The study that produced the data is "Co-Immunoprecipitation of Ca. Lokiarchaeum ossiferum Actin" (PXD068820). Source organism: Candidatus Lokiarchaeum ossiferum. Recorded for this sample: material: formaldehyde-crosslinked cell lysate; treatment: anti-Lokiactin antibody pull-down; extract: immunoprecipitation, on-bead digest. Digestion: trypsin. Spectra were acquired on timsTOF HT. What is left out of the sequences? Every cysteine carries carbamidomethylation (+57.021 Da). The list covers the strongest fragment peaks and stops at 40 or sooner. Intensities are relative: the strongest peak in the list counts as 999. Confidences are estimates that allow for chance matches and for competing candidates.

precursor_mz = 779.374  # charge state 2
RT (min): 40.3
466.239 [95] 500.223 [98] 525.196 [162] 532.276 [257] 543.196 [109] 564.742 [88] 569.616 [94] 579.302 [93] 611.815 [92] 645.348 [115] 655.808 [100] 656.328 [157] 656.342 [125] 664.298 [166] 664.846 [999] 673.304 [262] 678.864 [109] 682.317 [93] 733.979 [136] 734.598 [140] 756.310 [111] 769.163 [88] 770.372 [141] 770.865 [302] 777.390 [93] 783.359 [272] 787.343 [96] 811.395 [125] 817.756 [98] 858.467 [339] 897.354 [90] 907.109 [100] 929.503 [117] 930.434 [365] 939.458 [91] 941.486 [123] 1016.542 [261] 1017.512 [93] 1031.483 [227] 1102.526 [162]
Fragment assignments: 466.239: y4; 682.317: y6; 783.359: y7; 930.434: y8; 1031.483: y9; 1102.526: y10; 673.304: y12^2; 664.298: y6-18; 770.372: precursor-18^2; 770.865: precursor-17^2
Likeliest peptide: LVNEATFTSESGFR
Match confidence: 0.99
Formula: C68H104N18O24
Calculated mass: 1556.7471 Da
Intensity explained: 31%
Bonds covered: 7 of 13
Source protein: 3-hydroxypropionyl-coenzyme A dehydratase (NEF87_002373, A0ABY6HRF2)
Residues: 214-227
Protein's organism: Candidatus Lokiarchaeum
Likely co-fragmented peptide: DDPSQSANVLGEAQK, 2+, precursor 779.87. Ions: 532.276: y5; 858.467: y8; 929.503: y9; 1016.542: y10